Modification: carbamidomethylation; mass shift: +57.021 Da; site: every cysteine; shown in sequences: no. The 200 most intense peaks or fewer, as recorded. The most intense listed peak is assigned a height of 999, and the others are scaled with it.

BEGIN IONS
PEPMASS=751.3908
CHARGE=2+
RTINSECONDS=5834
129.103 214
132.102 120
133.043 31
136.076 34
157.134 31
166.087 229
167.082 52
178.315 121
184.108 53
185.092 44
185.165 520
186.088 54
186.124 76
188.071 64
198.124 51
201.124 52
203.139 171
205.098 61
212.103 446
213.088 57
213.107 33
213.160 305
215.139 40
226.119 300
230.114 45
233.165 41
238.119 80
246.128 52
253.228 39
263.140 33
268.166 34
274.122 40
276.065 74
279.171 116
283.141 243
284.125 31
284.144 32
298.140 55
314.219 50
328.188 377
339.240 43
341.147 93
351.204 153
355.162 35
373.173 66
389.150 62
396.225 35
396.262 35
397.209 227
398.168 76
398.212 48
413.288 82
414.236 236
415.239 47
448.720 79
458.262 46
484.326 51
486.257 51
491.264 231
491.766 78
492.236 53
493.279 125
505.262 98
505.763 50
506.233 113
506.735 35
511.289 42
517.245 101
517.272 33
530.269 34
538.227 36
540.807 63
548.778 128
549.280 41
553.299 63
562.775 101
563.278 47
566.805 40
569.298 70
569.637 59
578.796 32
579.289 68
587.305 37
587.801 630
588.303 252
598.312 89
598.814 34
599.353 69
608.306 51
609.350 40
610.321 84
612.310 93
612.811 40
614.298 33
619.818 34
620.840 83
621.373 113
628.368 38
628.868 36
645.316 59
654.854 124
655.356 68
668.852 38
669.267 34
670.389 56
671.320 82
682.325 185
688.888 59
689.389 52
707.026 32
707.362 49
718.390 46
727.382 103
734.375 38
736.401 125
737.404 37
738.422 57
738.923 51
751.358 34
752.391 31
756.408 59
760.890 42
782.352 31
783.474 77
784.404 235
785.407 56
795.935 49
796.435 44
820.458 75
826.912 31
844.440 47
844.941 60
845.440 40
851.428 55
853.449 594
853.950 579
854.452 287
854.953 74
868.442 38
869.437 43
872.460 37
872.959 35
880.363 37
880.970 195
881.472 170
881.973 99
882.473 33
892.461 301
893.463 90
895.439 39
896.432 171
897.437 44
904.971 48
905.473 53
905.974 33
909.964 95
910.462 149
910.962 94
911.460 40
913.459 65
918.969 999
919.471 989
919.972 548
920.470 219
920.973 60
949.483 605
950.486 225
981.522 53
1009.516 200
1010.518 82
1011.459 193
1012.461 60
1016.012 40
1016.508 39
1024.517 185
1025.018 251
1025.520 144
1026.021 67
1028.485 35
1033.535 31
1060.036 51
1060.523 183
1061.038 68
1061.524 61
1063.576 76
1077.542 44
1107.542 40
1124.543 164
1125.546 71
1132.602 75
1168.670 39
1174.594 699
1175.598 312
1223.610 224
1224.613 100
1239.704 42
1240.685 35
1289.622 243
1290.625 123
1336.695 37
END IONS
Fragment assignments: y(1)+ +F = 166.087, y(2)+ +I = 279.171, y(5)+ +KDC = 682.325, y(7)+ +PL = 892.461, y(8)+ +G = 949.483, y(9)+ +Q = 1077.542, y(10)+ +P = 1174.594, y(10)++ = 587.801, y(11)+ +D = 1289.622, y(11)++ = 645.316, b(2)+ +LV = 213.160, b(3)+ +D = 328.188, b(5)+ +PQ = 553.299, b(6)+ +G = 610.321, b(8)+ +PL = 820.458, b(10)+ +KD = 1063.576, b(11)+ +C = 1223.610, b(11)++ = 612.310, b(12)+ +I = 1336.695, b(12)++ = 668.852, y(9)-NH3+ = 1060.523, y(9)-H2O++ = 530.269, y(10)-H2O++ = 578.796, y(10)-NH3++ = 579.289, a(2)+ = 185.165, internal GPL = 268.166, internal PQG = 283.141, internal PLK = 339.240, internal DPQ = 341.147, internal DCI = 389.150, internal QGPL = 396.225, internal GPLK = 396.262, internal DPQG = 398.168, internal PQGPL = 493.279, internal LKDC = 517.245, internal PLKDC = 614.298, internal PQGPLK = 621.373, internal PLKDCI = 727.382, immonium C(cam) = 133.043, internal PQG iso1 = 284.144, y(10)++ iso1 = 588.303, b(11)++ iso1 = 612.811, y(7)+ iso1 = 893.463, y(8)+ iso1 = 950.486, y(9)-NH3+ iso1 = 1061.524, y(10)+ iso1 = 1175.598, b(11)+ iso1 = 1224.613, y(11)+ iso1 = 1290.625
Possible sequences: {"LVDPQGPLKDCIF": 0.99}
Mods: only the fixed ones
Chemical formula: C68H108N16O20S
Calculated mass: 1500.7647 Da
Error: +1.6 ppm
Backbone bonds with an ion: 9 of 12
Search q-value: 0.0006
Organism: Homo sapiens
Order not shown by the fragments: L1-V2, P7-L8, K9-D10

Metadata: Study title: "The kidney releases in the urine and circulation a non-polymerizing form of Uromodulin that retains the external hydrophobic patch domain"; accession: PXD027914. Sample: Homo sapiens. Sample conditions: method: Orbitrap Fusion Lumos, chymotrypsin digest, EThcD. The proteins were cleaved with chymotrypsin. Fragmentation used: HCD.